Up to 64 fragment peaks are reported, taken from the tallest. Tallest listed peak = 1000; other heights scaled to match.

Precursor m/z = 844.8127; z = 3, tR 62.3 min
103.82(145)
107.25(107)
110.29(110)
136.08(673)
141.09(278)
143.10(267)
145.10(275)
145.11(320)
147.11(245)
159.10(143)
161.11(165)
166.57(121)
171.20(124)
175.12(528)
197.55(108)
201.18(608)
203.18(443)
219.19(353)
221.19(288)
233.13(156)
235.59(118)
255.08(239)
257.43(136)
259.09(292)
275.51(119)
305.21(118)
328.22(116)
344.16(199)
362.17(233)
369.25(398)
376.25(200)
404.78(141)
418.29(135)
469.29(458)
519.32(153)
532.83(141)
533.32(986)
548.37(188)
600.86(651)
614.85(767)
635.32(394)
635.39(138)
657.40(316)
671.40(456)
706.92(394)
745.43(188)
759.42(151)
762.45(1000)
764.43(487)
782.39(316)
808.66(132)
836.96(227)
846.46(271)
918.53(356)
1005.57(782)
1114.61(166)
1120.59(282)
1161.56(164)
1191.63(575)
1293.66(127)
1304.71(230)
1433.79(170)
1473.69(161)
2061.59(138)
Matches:
- [iTRAQ8plex]-K[iTRAQ8plex]AEQYLADSGVPYTIIR - secure
Formula: C101[13C]14H186N28[15N]2O33; Explained intensity: 49%; Cleavages seen: 11 of 16; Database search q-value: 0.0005; From protein: NAD(P)-binding domain-containing protein (A0A3B5XTZ8); Species: Triticum aestivum; Observed mass: 2531.416 Da
Assigned peaks: [(762.45, "y(6)"), (533.32, "b(4)²⁺"), (1005.57, "y(9)"), (614.85, "b(5)²⁺"), (136.08, "immonium Y"), (1191.63, "y(11)"), (175.12, "y(1)"), (764.43, "b(8)²⁺"), (469.29, "b(3)²⁺"), (671.40, "b(6)²⁺"), (369.25, "b(1)²⁺"), (706.92, "b(7)²⁺"), (918.53, "y(8)"), (1120.59, "y(10)"), (362.17, "int(PYT)"), (1304.71, "y(12)"), (344.16, "int(PYT-H2O)"), (745.43, "y(6)-NH3"), (1114.61, "b(15)-NH3²⁺"), (404.78, "b(2)²⁺")]

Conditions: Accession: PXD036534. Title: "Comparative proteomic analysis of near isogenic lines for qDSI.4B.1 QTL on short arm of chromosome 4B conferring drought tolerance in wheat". The sample is from Triticum aestivum. Flag leaf protein extracted in SDS buffer, chloroform/methanol precipitated, trypsin digested, reduced/alkylated (TCEP/MMTS), iTRAQ 8-plex labelled and pooled; high-pH C18 fractionation into 12 fractions; nanoLC C18 on Q Exactive HF, data-dependent MS/MS. Experimental condition: strain: near-isogenic line pair qDSI.4B.1-8; material: flag leaf; time: 7 days after anthesis; fraction: 8. Protease used: trypsin. Acquisition was done on Q Exactive HF.